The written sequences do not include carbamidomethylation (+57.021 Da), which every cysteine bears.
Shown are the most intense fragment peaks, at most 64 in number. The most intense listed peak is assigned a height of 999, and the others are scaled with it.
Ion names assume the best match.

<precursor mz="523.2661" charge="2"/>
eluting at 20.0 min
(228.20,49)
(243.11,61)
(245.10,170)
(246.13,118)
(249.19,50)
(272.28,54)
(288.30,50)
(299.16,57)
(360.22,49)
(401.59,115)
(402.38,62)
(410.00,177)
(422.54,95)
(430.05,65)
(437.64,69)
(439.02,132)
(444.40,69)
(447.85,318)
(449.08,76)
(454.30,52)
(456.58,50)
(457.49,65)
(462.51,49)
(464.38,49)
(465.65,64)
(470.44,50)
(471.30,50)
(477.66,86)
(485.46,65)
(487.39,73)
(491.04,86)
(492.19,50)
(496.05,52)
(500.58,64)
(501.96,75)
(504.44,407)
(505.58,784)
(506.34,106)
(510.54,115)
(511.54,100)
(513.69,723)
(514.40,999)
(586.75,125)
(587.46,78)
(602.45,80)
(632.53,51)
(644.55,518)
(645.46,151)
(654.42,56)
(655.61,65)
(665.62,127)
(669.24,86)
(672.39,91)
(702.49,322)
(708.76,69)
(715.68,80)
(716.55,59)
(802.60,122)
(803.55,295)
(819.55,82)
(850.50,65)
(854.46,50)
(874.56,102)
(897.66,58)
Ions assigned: 288.30 = y(2) | 702.49 = y(6) | 803.55 = y(7) | 874.56 = y(8) | 854.46 = b(9)-NH3 | 645.46 = y(5) or b(7) | 514.40 = p-H2O++
Candidates, best first:
1. GNATGDELIR (0.98)
Mods: none; Molecular formula: C42H72N14O17; Intensity explained: 22%; From protein: Beta-lactamase (penP, P39824); Neutral mass: 1044.518 Da; Order taken from the database: G1-N2, G5-L8, I9-R10

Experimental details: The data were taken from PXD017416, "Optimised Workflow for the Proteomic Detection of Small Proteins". Source species: Bacillus subtilis subsp. subtilis str. 168. The sample: strain: 168 trp+; material: cells (intracellular proteins); extract: Arg-C digest; method: LTQ Orbitrap Elite, CID. Acquired with CID fragmentation. Low-resolution MS/MS; allow 0.5 m/z on fragment masses.